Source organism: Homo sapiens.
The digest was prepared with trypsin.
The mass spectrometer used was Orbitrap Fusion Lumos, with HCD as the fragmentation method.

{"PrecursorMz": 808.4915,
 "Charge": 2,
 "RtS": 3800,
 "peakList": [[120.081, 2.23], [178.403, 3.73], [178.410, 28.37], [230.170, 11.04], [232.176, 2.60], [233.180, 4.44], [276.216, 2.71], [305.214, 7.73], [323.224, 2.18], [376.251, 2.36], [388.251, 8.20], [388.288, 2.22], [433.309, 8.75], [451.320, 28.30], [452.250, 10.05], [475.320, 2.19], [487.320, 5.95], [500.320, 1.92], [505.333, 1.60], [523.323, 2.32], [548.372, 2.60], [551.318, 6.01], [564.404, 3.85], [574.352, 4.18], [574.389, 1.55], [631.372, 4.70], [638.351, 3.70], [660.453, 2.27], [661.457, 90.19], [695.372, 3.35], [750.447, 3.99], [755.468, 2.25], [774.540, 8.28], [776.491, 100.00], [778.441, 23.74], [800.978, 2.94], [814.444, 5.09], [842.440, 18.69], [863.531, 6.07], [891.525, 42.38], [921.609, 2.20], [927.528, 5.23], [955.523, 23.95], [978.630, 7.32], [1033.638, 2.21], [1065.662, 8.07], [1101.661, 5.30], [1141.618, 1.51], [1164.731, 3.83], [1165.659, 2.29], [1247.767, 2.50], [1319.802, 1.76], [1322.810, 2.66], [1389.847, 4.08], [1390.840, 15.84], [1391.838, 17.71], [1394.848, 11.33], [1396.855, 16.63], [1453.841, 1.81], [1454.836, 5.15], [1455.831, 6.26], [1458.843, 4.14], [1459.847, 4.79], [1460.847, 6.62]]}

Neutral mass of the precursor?
The calculation (m/z − 1.00728) × 2 returns 1614.968 Da.

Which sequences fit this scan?
[TMTpro]-M[Oxidation]VSGFIPLK[TMTpro] (0.99)

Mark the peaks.
451.32 (y1), 564.40 (y2), 661.46 (y3), 774.54 (y4), 921.61 (y5), 978.63 (y6), 1065.66 (y7), 1164.73 (y8), 452.25 (b1), 551.32 (b2), 638.35 (b3), 695.37 (b4), 842.44 (b5), 955.52 (b6), 1165.66 (b8), 433.31 (y1-H2O), 574.35 (y8-NH3²⁺), 487.32 (b2-CH4SO), 631.37 (b4-CH4SO), 778.44 (b5-CH4SO), 891.53 (b6-CH4SO), 1101.66 (b8-CH4SO), 523.32 (a2), 814.44 (a5), 927.53 (a6), 776.49 (prec-CH4SO²⁺), 120.08 (F immonium), 305.21 (tag ion)

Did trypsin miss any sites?
None present.

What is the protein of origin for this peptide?
Pregnancy zone protein (PZP, P20742), residues 1391 to 1399; the same sequence is also encoded elsewhere (other genes: 2).